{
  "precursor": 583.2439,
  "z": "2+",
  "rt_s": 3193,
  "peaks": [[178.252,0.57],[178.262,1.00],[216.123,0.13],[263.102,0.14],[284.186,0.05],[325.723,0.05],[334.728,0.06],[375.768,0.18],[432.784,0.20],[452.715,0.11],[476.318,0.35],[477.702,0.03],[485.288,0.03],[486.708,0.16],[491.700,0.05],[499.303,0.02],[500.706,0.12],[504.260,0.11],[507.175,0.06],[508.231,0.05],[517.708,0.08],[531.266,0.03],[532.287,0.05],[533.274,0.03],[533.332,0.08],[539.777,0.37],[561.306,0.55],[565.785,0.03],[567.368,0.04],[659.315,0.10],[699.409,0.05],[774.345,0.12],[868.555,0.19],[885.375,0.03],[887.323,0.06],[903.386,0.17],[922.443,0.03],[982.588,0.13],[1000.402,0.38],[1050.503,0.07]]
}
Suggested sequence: FDEDGGHELF (very strong)
Chemical formula: C52H68N12O19 | Monoisotopic mass: 1164.4724 Da | Matched intensity: 20% | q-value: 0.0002 | Order not shown by the fragments: F1-D2, G5-E8
Fragment assignments: y6 659.315, y7 774.345, y8 903.386, b2 263.102, b4 507.175, b8 887.323, b9 1000.402, b9^2+ 500.706, y8-H2O 885.375, b9-H2O^2+ 491.700

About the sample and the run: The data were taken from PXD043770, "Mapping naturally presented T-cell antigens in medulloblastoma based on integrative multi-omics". The sample is from Homo sapiens. Conditions of this sample: material: brain tumor tissue; clinical group: medulloblastoma; extract: HLA class I immunoprecipitation (W6/32). These are peptides measured without any protease digest. Spectra were acquired by CID fragmentation; the instrument was Orbitrap Fusion Lumos.